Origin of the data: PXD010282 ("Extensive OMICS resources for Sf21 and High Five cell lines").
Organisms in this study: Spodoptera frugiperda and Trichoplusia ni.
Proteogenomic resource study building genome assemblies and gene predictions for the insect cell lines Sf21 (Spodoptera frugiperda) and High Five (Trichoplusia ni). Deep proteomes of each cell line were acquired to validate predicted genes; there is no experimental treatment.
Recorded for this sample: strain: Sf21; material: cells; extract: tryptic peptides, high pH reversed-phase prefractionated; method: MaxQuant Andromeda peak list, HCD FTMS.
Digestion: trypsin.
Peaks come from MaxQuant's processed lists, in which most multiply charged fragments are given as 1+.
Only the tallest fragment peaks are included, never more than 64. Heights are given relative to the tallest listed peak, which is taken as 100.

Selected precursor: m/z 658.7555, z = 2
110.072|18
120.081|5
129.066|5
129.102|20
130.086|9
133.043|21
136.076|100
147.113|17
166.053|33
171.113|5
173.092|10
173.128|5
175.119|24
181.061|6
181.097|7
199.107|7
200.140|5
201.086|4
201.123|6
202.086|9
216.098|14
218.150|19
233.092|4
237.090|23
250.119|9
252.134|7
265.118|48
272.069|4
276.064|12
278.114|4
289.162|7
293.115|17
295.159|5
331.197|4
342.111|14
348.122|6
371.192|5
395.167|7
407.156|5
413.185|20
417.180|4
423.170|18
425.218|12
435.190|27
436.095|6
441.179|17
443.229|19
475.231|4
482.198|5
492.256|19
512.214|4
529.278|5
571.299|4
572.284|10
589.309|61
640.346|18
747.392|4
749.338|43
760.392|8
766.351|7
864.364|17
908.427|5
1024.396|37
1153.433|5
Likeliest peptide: YEC(+57.02)DC(+57.02)PPGYR
Confidence: secure
Elemental formula: C55H77N15O19S2
Theoretical neutral mass: 1315.4962 Da
Error: +0.2 ppm
Intensity explained: 48%
Bonds covered: 7 of 9
Assignments: 133.043 = immonium C(cam), 136.076 = immonium Y, 175.119 = y1, 252.134 = int PPG, 265.118 = a2, 276.064 = int C(+57.02)D, 293.115 = b2, 295.159 = y5 2+, 436.095 = int C(+57.02)DC(+57.02), 475.231 = y4-NH3, 492.256 = y4, 572.284 = y5-NH3, 589.309 = y5, 749.338 = y6, 864.364 = y7, 1024.396 = y8, 1153.433 = y9